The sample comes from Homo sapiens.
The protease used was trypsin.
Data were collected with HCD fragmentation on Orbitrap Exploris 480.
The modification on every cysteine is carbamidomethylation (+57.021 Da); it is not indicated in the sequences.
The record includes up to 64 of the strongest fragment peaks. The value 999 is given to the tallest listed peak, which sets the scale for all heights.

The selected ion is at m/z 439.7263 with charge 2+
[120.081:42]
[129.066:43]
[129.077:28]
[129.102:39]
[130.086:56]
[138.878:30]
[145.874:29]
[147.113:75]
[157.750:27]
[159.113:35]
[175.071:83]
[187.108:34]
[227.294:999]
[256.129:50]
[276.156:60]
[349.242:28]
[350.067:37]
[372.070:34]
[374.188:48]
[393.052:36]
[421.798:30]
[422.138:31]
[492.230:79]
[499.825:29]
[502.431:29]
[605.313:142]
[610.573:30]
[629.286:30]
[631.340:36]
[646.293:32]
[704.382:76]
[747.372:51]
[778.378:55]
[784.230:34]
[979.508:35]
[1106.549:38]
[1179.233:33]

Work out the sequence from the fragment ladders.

For precursor m/z 439.7263 and charge 2+: neutral mass 877.438 Da.

y ladder (C-terminus first), start = water + proton (19.018):
y1 147.113: +128.095 = K
y2 276.156: +129.043 = E
y4 492.230: +216.074 = maybe D + T, or E + S; order not shown
y5 605.313: +113.083 = L/I
y6 704.382: +99.069 = V
From the last y ion to the intact peptide (MH+): 174.06 = maybe S + S

That gives (174.06 Da)VL(216.074 Da)EK; these steps do not settle the rest. L stands for leucine or isoleucine, which have the same mass.

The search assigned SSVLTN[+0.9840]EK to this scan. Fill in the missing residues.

SS weighs 174.064, for the gap of 174.06.
TN[+0.9840] weighs 216.075, for the gap of 216.074.
Total: 877.439 Da calculated, 877.438 Da from the precursor.

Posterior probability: 98%
Fragment ions:
y1: 147.113
y2: 276.156
y4: 492.230
y5: 605.313
y6: 704.382
b2: 175.071
y1-H2O: 129.102
y1-NH3: 130.086
b3-H2O: 256.129